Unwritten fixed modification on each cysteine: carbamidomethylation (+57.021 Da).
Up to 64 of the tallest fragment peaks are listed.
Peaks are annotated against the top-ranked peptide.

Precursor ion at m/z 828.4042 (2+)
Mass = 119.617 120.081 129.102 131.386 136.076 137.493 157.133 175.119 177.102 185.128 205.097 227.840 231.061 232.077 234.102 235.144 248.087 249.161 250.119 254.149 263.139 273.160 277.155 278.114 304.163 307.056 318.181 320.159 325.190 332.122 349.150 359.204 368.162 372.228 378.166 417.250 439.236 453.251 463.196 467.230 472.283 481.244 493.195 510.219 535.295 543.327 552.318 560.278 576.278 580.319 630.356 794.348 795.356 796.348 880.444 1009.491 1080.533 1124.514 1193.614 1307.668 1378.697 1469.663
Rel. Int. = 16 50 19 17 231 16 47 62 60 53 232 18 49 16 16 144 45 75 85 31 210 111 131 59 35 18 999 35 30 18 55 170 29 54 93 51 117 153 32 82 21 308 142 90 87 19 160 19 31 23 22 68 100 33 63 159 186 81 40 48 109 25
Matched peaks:
175.119  y1
359.204  y3
472.283  y4
543.327  y5
630.356  y6
880.444  y8
1009.491  y9
1080.533  y10
1193.614  y11
1307.668  y12
1378.697  y13
278.114  b2
349.150  b3
463.196  b4
576.278  b5
332.122  b3-NH3
250.119  a2
136.076  immonium Y
Best hit: NYANLAESYSAIPSR - 99%
Formula: C72H110N20O25
Precursor error: -0.8 ppm
Matched intensity: 25%
Precursor neutral mass: 1654.794 Da
Order not shown by the fragments: N1-Y2, S8-Y9, P13-S14

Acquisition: Species of origin: Pseudomonas aeruginosa BWHPSA046. Conditions of this sample: strain: PAO1; material: total cell lysate; extract: streptavidin enrichment of desthiobiotin-clicked proteins. Digestion was done with trypsin. Which instrument? Q Exactive Plus. Fragment m/z values are singly charged equivalents where a charge could be assigned, and as recorded otherwise.